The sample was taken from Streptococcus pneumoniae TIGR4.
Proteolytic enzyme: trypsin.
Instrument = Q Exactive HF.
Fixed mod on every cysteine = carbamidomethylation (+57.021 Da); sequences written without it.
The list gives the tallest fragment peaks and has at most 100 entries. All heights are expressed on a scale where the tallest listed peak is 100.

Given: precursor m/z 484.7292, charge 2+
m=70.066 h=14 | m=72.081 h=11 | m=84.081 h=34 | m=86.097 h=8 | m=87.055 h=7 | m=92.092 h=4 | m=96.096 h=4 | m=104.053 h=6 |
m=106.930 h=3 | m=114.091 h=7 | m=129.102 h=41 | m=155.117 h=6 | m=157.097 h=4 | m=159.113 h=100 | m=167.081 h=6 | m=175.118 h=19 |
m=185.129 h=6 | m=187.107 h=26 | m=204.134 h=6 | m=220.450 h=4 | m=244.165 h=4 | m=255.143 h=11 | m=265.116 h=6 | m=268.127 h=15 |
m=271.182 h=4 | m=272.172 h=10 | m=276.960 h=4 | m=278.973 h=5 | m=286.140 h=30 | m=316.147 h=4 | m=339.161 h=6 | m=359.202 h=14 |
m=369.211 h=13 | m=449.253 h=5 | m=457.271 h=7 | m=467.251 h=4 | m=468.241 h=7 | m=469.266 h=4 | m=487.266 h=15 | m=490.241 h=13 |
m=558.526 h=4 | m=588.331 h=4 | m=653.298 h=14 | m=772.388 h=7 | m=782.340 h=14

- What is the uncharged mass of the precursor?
  967.444 Da, which is the difference m/z − 1.00728 multiplied by 2.

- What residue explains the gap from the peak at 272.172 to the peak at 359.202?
  The gap amounts to 87.030; the matching residue is serine (S) at residue mass 87.032.

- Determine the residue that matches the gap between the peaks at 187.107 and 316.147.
  The match is glutamate (E): gap 129.040, residue mass 129.043.

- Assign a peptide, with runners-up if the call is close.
    SVEYMSPR	very high, 99%

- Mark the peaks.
  imm P	70.066
imm V	72.081
imm M	104.053
a2+	159.113
y1+	175.118
b2+	187.107
y2-NH3+	255.143
y2+	272.172
b3+	316.147
y3+	359.202
y4+	490.241
y5+	653.298
y6+	782.340

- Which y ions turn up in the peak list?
  y1, y2, y3, y4, y5 and y6.

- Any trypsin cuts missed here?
  Count: 0.

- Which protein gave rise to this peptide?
  Diadenylate cyclase (ybbP, A0A4J1Y2N8), residues 128 to 135; number of other genes with the same peptide: 1.